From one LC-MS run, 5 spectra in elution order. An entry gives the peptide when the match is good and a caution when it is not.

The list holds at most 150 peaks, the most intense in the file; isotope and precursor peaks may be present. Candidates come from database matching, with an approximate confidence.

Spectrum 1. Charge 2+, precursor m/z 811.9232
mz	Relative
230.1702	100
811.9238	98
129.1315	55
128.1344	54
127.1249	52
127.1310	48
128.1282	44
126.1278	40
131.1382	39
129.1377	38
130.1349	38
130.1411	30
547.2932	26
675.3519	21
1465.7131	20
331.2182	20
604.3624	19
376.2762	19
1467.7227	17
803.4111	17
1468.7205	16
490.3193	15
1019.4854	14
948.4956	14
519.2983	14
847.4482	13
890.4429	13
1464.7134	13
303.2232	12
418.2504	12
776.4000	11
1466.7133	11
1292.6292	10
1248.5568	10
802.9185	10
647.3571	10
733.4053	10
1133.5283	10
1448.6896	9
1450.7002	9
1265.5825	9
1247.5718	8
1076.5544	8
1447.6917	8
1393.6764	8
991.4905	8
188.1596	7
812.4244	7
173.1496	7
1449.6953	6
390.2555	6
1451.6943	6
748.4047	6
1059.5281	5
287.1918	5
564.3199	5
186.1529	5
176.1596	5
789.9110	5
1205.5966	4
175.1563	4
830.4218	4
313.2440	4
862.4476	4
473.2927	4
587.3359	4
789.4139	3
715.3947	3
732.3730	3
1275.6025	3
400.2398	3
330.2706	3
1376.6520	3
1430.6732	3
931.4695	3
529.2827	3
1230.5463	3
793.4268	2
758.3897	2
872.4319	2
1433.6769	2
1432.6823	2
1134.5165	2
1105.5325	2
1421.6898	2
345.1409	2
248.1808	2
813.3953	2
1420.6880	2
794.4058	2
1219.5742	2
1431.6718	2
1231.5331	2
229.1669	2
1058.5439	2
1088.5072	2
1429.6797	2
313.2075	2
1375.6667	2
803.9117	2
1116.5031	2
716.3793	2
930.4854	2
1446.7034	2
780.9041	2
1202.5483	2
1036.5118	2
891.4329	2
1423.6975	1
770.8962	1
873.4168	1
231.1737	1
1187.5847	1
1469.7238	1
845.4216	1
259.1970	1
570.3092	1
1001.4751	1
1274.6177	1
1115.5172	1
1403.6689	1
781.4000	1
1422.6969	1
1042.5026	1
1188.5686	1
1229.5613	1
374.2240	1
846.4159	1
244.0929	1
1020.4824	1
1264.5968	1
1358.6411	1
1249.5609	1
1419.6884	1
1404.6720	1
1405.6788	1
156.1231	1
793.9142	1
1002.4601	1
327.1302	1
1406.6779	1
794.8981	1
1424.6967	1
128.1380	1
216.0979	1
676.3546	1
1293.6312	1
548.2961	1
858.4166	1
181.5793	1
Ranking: {"[TMT6plex]-TSEQTNENNK[TMT6plex]": "99%"}
Calculated monoisotopic mass: 1621.8313 Da
Explained intensity: 79%
Cleavages seen: 9 of 9
Order not fixed by the main ion series: none
Fragment assignments: 126.1278 (reporter) | 127.1249 (reporter) | 127.1310 (reporter) | 128.1282 (reporter) | 128.1344 (reporter) | 128.1380 (reporter) | 129.1315 (reporter) | 129.1377 (reporter) | 130.1349 (reporter) | 130.1411 (reporter) | 131.1382 (reporter) | 216.0979 (TN internal) | 230.1702 (cleaved tag) | 231.1737 (cleaved tag iso1) | 244.0929 (NE internal) | 303.2232 (a1+) | 327.1302 (SEQ-H2O internal) | 331.2182 (b1+) | 345.1409 (SEQ internal) | 376.2762 (y1+) | 390.2555 (a2+) | 400.2398 (b2-H2O+) | 418.2504 (b2+) | 473.2927 (y2-NH3+) | 490.3193 (y2+) | 519.2983 (a3+) | 529.2827 (b3-H2O+) | 547.2932 (b3+) | 548.2961 (b3+ iso1) | 587.3359 (y3-NH3+) | 604.3624 (y3+) | 647.3571 (a4+) | 675.3519 (b4+) | 676.3546 (b4+ iso1) | 715.3947 (y4-H2O+) | 716.3793 (y4-NH3+) | 733.4053 (y4+) | 748.4047 (a5+) | 758.3897 (b5-H2O+) | 776.4000 (b5+) | 802.9185 (precursor-H2O++) | 803.4111 (precursor-NH3++) | 803.9117 (precursor-NH3++ iso1) | 811.9238 (precursor++) | 812.4244 (precursor++ iso1) | 830.4218 (y5-NH3+) | 847.4482 (y5+) | 862.4476 (a6+) | 872.4319 (b6-H2O+) | 873.4168 (b6-NH3+) | 890.4429 (b6+) | 930.4854 (y6-H2O+) | 931.4695 (y6-NH3+) | 948.4956 (y6+) | 991.4905 (a7+) | 1001.4751 (b7-H2O+) | 1002.4601 (b7-NH3+) | 1019.4854 (b7+) | 1020.4824 (b7+ iso1) | 1058.5439 (y7-H2O+) | 1059.5281 (y7-NH3+) | 1076.5544 (y7+) | 1105.5325 (a8+) | 1115.5172 (b8-H2O+) | 1116.5031 (b8-NH3+) | 1133.5283 (b8+) | 1187.5847 (y8-H2O+) | 1188.5686 (y8-NH3+) | 1205.5966 (y8+) | 1219.5742 (a9+) | 1229.5613 (b9-H2O+) | 1230.5463 (b9-NH3+) | 1247.5718 (b9+) | 1274.6177 (y9-H2O+) | 1275.6025 (y9-NH3+) | 1292.6292 (y9+) | 1293.6312 (y9+ iso1)

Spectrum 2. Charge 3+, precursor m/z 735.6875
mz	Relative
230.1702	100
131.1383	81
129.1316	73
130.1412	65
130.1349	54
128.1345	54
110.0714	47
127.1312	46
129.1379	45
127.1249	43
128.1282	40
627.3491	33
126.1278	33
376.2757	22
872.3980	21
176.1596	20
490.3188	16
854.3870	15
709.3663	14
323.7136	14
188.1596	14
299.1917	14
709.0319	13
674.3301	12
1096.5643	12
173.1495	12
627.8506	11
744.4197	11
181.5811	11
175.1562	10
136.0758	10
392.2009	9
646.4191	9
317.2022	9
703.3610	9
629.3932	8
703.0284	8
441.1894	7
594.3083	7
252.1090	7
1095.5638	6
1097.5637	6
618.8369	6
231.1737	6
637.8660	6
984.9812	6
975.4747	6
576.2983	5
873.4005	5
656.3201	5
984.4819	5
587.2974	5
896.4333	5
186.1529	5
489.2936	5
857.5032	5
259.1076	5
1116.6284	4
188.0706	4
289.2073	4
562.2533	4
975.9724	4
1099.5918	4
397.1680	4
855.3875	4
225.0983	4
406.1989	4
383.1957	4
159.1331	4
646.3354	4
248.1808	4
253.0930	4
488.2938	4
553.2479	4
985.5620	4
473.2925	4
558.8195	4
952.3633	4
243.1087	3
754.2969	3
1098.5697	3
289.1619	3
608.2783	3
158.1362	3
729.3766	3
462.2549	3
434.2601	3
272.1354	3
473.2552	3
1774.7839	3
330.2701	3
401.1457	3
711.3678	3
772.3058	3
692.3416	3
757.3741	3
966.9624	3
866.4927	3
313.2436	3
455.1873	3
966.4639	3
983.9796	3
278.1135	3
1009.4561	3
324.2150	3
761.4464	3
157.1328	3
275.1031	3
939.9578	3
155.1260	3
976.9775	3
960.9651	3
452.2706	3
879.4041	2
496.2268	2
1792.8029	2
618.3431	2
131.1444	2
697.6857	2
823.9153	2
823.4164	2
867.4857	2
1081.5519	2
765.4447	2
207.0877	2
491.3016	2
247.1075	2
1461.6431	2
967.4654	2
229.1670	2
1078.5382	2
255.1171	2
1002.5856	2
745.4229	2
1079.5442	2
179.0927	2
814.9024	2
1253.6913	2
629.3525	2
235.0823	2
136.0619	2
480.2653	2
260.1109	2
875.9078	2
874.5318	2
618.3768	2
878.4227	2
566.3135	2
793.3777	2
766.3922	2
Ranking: {"[TMT6plex]-S[Phospho]YNYDHNQIDRNK[TMT6plex]": "99%"}
Calculated monoisotopic mass: 2204.0417 Da
Explained intensity: 67%
Cleavages seen: 11 of 12
Order not fixed by the main ion series: Y4-D5
Fragment assignments: 110.0714 (imm(H)) | 126.1278 (reporter) | 127.1249 (reporter) | 127.1312 (reporter) | 128.1282 (reporter) | 128.1345 (reporter) | 129.1316 (reporter) | 129.1379 (reporter) | 130.1349 (reporter) | 130.1412 (reporter) | 131.1383 (reporter) | 131.1444 (reporter) | 136.0758 (imm(Y)) | 230.1702 (cleaved tag) | 231.1737 (cleaved tag iso1) | 323.7136 (y3++) | 324.2150 (y3++ iso1) | 376.2757 (y1+) | 397.1680 (b1+) | 462.2549 (b2-H3PO4+) | 473.2925 (y2-NH3+) | 490.3188 (y2+) | 496.2268 (b6-H3PO4++) | 553.2479 (b7-H3PO4++) | 558.8195 (y7++) | 576.2983 (b3-H3PO4+) | 618.3431 (y8-H2O++) | 618.8369 (y8-NH3++) | 627.3491 (y8++) | 627.8506 (y8++ iso1) | 629.3932 (y3-NH3+) | 646.4191 (y3+) | 703.0284 (precursor-H3PO4+++) | 703.3610 (precursor-H3PO4+++ iso1) | 744.4197 (y4-NH3+) | 745.4229 (y4-NH3+ iso1) | 761.4464 (y4+) | 766.3922 (y10++) | 814.9024 (y11-NH3++) | 823.4164 (y11++) | 823.9153 (y11++ iso1) | 854.3870 (b5-H3PO4+) | 855.3875 (b5-H3PO4+ iso1) | 857.5032 (y5-NH3+) | 874.5318 (y5+) | 896.4333 (y12-NH3++) | 952.3633 (b5+) | 985.5620 (y6-NH3+) | 1002.5856 (y6+) | 1116.6284 (y7+) | 1253.6913 (y8+)

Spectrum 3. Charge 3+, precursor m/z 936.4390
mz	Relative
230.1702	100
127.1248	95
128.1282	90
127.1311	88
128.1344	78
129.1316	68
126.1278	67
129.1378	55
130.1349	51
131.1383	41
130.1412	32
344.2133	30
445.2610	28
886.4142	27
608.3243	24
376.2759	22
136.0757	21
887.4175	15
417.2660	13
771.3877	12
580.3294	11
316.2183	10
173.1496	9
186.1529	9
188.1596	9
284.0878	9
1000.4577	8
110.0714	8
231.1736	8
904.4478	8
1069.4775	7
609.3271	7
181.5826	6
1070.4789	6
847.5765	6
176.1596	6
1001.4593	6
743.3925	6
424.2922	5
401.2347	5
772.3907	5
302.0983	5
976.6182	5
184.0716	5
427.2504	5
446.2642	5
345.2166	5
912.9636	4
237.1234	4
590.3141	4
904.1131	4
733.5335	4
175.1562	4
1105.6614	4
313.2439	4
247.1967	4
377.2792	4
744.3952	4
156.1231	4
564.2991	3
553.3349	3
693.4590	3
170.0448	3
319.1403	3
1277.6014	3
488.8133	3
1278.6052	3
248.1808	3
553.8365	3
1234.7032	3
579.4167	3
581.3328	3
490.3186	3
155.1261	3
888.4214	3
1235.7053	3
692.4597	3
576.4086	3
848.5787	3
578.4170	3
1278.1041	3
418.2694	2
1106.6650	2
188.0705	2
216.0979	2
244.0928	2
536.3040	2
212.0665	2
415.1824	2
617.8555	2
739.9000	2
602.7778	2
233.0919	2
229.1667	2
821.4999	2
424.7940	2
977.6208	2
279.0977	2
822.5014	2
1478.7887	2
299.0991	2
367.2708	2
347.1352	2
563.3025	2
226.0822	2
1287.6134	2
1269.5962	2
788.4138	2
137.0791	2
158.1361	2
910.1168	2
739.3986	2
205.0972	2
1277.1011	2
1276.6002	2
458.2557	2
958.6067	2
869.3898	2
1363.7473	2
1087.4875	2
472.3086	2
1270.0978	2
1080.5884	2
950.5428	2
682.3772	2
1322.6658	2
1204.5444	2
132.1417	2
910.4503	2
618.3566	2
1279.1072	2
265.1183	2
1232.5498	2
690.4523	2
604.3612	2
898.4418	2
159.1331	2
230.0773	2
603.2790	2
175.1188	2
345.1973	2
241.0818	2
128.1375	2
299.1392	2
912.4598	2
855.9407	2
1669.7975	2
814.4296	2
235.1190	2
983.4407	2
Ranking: {"[TMT6plex]-NTYYDNSY[Phospho]NEEEENK[TMT6plex]K[TMT6plex]": "80%", "[TMT6plex]-NTYYDNS[Phospho]YNEEEENK[TMT6plex]K[TMT6plex]": "15%"}
Fragment assignments (best match): 126.1278 (reporter) | 127.1248 (reporter) | 127.1311 (reporter) | 128.1282 (reporter) | 128.1344 (reporter) | 128.1375 (reporter) | 129.1316 (reporter) | 129.1378 (reporter) | 130.1349 (reporter) | 130.1412 (reporter) | 131.1383 (reporter) | 132.1417 (reporter iso1) | 136.0757 (imm(Y)) | 137.0791 (imm(Y) iso1) | 216.0979 (NE-CO internal) | 226.0822 (NE-H2O internal) | 230.0773 (DN internal) | 230.1702 (cleaved tag) | 231.1736 (cleaved tag iso1) | 237.1234 (TY-CO internal) | 244.0928 (NE internal) | 265.1183 (TY internal) | 279.0977 (YD internal) | 316.2183 (a1+) | 344.2133 (b1+) | 345.2166 (b1+ iso1) | 367.2708 (y2++) | 376.2759 (y1+) | 377.2792 (y1+ iso1) | 417.2660 (a2+) | 418.2694 (a2+ iso1) | 424.2922 (y3++) | 424.7940 (y3++ iso1) | 427.2504 (b2-H2O+) | 445.2610 (b2+) | 446.2642 (b2+ iso1) | 472.3086 (NK[TMT6plex] internal) | 488.8133 (y4++) | 553.3349 (y5++) | 553.8365 (y5++ iso1) | 580.3294 (a3+) | 581.3328 (a3+ iso1) | 590.3141 (b3-H2O+) | 608.3243 (b3+) | 609.3271 (b3+ iso1) | 617.8555 (y6++) | 618.3566 (y6++ iso1) | 682.3772 (y7++) | 733.5335 (y2+) | 739.3986 (y8++) | 739.9000 (y8++ iso1) | 743.3925 (a4+) | 744.3952 (a4+ iso1) | 771.3877 (b4+) | 772.3907 (b4+ iso1) | 847.5765 (y3+) | 848.5787 (y3+ iso1) | 869.3898 (b5-NH3+) | 886.4142 (b5+) | 887.4175 (b5+ iso1) | 888.4214 (b5+ iso2) | 958.6067 (y4-H2O+) | 976.6182 (y4+) | 977.6208 (y4+ iso1) | 1000.4577 (b6+) | 1001.4593 (b6+ iso1) | 1069.4775 (b7-H2O+) | 1070.4789 (b7-H2O+ iso1) | 1087.4875 (b7+) | 1105.6614 (y5+) | 1106.6650 (y5+ iso1) | 1232.5498 (y15++) | 1234.7032 (y6+) | 1235.7053 (y6+ iso1) | 1363.7473 (y7+)

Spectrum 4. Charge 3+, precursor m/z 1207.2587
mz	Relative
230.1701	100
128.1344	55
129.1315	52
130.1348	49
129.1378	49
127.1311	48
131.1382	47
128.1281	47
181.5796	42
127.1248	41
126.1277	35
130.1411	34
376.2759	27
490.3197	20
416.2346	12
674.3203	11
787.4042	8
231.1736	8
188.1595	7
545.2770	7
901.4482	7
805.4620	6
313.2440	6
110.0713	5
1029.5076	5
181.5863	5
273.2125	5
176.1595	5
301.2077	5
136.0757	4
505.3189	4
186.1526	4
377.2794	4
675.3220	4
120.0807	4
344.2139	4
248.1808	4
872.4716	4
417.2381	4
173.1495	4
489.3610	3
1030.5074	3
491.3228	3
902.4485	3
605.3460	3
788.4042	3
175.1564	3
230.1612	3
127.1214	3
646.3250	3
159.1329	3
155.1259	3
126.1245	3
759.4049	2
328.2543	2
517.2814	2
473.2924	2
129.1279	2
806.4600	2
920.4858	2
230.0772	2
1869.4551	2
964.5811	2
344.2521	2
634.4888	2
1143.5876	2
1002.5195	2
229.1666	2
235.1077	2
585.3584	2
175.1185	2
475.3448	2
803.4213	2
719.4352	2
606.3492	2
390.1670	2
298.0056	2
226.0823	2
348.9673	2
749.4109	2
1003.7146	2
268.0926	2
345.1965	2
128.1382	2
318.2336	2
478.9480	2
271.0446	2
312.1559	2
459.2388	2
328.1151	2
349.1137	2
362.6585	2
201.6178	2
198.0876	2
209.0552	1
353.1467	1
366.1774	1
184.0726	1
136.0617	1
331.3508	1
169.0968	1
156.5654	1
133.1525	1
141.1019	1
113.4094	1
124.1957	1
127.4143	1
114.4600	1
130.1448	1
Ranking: {"[TMT6plex]-ADEELNQIENK[TMT6plex]LSES[Phospho]AENFDSLDNK[TMT6plex]": "55%", "[TMT6plex]-ADEELNQIENK[TMT6plex]LS[Phospho]ESAENFDSLDNK[TMT6plex]": "40%"}
Fragment assignments (best match): 120.0807 (imm(F)) | 126.1245 (reporter) | 126.1277 (reporter) | 127.1214 (reporter) | 127.1248 (reporter) | 127.1311 (reporter) | 128.1281 (reporter) | 128.1344 (reporter) | 128.1382 (reporter) | 129.1279 (reporter) | 129.1315 (reporter) | 129.1378 (reporter) | 130.1348 (reporter) | 130.1411 (reporter) | 130.1448 (reporter) | 131.1382 (reporter) | 230.1701 (cleaved tag) | 231.1736 (cleaved tag iso1) | 273.2125 (a1+) | 301.2077 (b1+) | 376.2759 (y1+) | 377.2794 (y1+ iso1) | 416.2346 (b2+) | 417.2381 (b2+ iso1) | 473.2924 (y2-NH3+) | 490.3197 (y2+) | 491.3228 (y2+ iso1) | 517.2814 (a3+) | 545.2770 (b3+) | 605.3460 (y3+) | 606.3492 (y3+ iso1) | 646.3250 (a4+) | 674.3203 (b4+) | 675.3220 (b4+ iso1) | 759.4049 (a5+) | 787.4042 (b5+) | 788.4042 (b5+ iso1) | 805.4620 (y5+) | 806.4600 (y5+ iso1) | 901.4482 (b6+) | 902.4485 (b6+ iso1) | 920.4858 (y6+) | 1029.5076 (b7+) | 1030.5074 (b7+ iso1)

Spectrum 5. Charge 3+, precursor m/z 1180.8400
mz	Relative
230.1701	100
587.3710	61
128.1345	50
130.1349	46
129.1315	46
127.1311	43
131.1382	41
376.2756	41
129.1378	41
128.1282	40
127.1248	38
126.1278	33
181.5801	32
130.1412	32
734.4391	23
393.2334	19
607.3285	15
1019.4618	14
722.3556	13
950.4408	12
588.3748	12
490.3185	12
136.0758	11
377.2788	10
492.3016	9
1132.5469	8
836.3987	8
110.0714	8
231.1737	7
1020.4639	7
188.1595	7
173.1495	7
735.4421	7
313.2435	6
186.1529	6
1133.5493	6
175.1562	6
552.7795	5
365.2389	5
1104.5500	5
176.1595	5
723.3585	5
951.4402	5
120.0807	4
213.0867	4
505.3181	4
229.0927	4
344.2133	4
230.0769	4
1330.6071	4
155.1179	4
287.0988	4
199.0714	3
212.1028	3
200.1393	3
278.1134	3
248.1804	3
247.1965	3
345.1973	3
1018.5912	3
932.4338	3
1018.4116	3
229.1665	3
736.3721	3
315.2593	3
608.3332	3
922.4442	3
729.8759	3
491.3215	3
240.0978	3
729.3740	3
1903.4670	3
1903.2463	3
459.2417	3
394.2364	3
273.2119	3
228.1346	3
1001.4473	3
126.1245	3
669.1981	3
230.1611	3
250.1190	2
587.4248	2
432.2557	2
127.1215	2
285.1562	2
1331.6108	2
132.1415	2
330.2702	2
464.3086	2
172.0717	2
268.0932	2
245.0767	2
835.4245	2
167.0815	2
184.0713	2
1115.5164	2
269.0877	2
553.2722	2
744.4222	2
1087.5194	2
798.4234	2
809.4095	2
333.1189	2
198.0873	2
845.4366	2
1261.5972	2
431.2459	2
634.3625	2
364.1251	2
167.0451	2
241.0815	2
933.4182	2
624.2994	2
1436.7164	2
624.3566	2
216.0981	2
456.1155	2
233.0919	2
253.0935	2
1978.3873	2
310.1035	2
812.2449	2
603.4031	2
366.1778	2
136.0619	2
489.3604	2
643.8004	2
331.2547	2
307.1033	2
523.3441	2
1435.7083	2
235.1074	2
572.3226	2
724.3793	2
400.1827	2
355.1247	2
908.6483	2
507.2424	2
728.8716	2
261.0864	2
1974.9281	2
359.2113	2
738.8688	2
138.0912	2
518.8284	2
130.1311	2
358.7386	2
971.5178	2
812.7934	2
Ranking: {"[TMT6plex]-YVDDNNS[Phospho]IES[Phospho]STNYNNGMDGNIFPNK[TMT6plex]": "35%", "[TMT6plex]-YVDDNNS[Phospho]IESS[Phospho]TNYNNGMDGNIFPNK[TMT6plex]": "30%", "[TMT6plex]-YVDDNNS[Phospho]IESST[Phospho]NYNNGMDGNIFPNK[TMT6plex]": "20%", "[TMT6plex]-YVDDNNS[Phospho]IESSTNY[Phospho]NNGMDGNIFPNK[TMT6plex]": "10%"}
Fragment assignments (best match): 120.0807 (imm(F)) | 126.1245 (reporter) | 126.1278 (reporter) | 127.1215 (reporter) | 127.1248 (reporter) | 127.1311 (reporter) | 128.1282 (reporter) | 128.1345 (reporter) | 129.1315 (reporter) | 129.1378 (reporter) | 130.1311 (reporter) | 130.1349 (reporter) | 130.1412 (reporter) | 131.1382 (reporter) | 132.1415 (reporter iso1) | 136.0758 (imm(Y)) | 172.0717 (NG internal) | 198.0873 (TN-H2O internal) | 200.1393 (NI-CO internal) | 212.1028 (PN internal) | 216.0981 (TN internal) | 228.1346 (NI internal) | 229.0927 (NN internal) | 230.0769 (DN internal) | 230.1701 (cleaved tag) | 231.1737 (cleaved tag iso1) | 250.1190 (NY-CO internal) | 278.1134 (NY internal) | 285.1562 (GNI internal) | 287.0988 (DGN internal) | 359.2113 (y4-NH3++) | 365.2389 (a1+) | 376.2756 (y1+) | 377.2788 (y1+ iso1) | 393.2334 (b1+) | 394.2364 (b1+ iso1) | 400.1827 (DGNI internal) | 464.3086 (a2+) | 490.3185 (y2+) | 491.3215 (y2+ iso1) | 492.3016 (b2+) | 587.3710 (y3+) | 588.3748 (y3+ iso1) | 607.3285 (b3+) | 608.3332 (b3+ iso1) | 722.3556 (b4+) | 723.3585 (b4+ iso1) | 734.4391 (y4+) | 735.4421 (y4+ iso1) | 836.3987 (b5+) | 922.4442 (a6+) | 932.4338 (b6-H2O+) | 933.4182 (b6-NH3+) | 950.4408 (b6+) | 951.4402 (b6+ iso1) | 1018.5912 (y7+) | 1019.4618 (b7-H3PO4+) | 1020.4639 (b7-H3PO4+ iso1) | 1132.5469 (b8-H3PO4+) | 1133.5493 (b8-H3PO4+ iso1) | 1261.5972 (b9-H3PO4+) | 1435.7083 (y11+) | 1436.7164 (y11+ iso1)

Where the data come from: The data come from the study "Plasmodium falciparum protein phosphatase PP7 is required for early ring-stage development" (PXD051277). Sample: Plasmodium falciparum 3D7. Recorded for this sample: strain: 3D7 DiCre PP7-HA:loxP; material: schizonts (saponin-lysed parasite pellet); medium: RPMI 1640 with Albumax II in human erythrocytes; extract: SMOAC phosphopeptide enrichment, basic reversed-phase fractionation; tmt channels: vehicle (DMSO) vs rapamycin-induced PP7 disruption, 5 each; fraction: fraction 4. Cleaved with trypsin. Mass spectrometer: Orbitrap Eclipse. Fragmentation method: HCD.